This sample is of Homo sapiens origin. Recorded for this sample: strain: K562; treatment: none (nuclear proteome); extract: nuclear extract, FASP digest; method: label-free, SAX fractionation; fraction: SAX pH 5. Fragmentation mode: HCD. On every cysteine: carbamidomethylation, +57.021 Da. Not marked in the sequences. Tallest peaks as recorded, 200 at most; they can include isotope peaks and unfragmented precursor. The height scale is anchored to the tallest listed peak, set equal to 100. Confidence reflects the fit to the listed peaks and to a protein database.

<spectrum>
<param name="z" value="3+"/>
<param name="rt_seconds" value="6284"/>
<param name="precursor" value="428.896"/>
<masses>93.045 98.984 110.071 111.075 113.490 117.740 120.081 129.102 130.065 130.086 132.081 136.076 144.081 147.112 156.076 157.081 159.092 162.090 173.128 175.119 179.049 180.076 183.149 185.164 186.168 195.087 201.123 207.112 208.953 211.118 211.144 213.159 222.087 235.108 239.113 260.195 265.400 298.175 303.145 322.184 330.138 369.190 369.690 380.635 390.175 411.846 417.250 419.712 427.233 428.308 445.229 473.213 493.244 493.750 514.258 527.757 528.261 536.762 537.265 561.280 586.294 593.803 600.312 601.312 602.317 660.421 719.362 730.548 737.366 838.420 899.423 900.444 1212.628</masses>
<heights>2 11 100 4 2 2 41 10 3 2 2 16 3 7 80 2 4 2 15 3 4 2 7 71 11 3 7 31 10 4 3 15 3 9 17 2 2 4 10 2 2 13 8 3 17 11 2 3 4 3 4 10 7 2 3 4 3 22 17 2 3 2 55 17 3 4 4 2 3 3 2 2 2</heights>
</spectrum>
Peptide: VLSFTHPISFH, probability 0.99
Molecular formula: C62H89N15O15 | Theoretical neutral mass: 1283.6663 Da | Cleavages seen: 8 of 10 | From protein: Sister chromatid cohesion protein PDS5 homolog B (PDS5B, Q9NTI5) | Residues the ladder does not order: V1-L2, P7-I8
Fragment annotation:
156.076	y1
303.145	y2
390.175	y3
600.312	y5
737.366	y6
369.190	y6(2+)
838.420	y7
419.712	y7(2+)
493.244	y8(2+)
536.762	y9(2+)
213.159	b2
719.362	y6-18
527.757	y9-18(2+)
185.164	a2
173.128	int(LS-28)
183.149	int(PI-28)
201.123	int(LS)
207.112	int(SF-28)
211.118	int(TH-28)
211.144	int(PI)
235.108	int(SF)
239.113	int(TH)
298.175	int(PIS)
473.213	int(SFTH)
110.071	imm. H
120.081	imm. F
111.075	imm. H+i
157.081	y1+i
186.168	a2+i
369.690	y6(2+)+i
493.750	y8(2+)+i
528.261	y9-18(2+)+i
537.265	y9(2+)+i
601.312	y5+i
602.317	y5+2i